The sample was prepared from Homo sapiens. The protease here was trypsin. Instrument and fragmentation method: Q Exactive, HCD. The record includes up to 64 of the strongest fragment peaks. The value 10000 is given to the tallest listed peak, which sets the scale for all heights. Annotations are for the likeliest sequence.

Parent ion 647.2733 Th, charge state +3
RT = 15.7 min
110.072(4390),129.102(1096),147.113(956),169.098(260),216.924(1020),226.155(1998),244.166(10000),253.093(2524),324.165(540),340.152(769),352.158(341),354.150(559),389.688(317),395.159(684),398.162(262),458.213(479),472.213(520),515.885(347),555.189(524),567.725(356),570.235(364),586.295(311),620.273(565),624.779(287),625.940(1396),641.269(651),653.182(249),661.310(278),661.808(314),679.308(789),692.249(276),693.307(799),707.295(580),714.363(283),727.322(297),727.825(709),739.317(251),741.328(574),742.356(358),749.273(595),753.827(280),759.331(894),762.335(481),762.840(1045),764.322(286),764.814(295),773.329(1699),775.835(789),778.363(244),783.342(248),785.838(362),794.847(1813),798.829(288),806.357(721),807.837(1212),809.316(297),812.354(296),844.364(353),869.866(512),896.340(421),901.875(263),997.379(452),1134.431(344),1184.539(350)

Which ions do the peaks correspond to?
y1 at 147.113, y2 at 244.166, y3 at 395.159, y4 at 555.189, y5 at 692.249, y6 at 749.273, y7 at 896.340, y8 at 997.379, y9 at 1134.431, y9²⁺ at 567.725, y14²⁺ at 844.364, y15²⁺ at 901.875, b2 at 253.093, b3 at 352.158, b5 at 570.235, b6 at 707.295, b6²⁺ at 354.150, b7 at 806.357, b8²⁺ at 472.213, b11²⁺ at 624.779, b12²⁺ at 693.307, b13²⁺ at 773.329, y1-H2O at 129.102, y2-H2O at 226.155, b13-H2O²⁺ at 764.322, a3 at 324.165, a7 at 778.363, precursor-CH4SO³⁺ at 625.940, precursor-H2O³⁺ at 641.269, imm. H at 110.072

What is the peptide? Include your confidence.
1. HDVM(ox)AHVHTFGHC(cam)C(triox)PK, 90%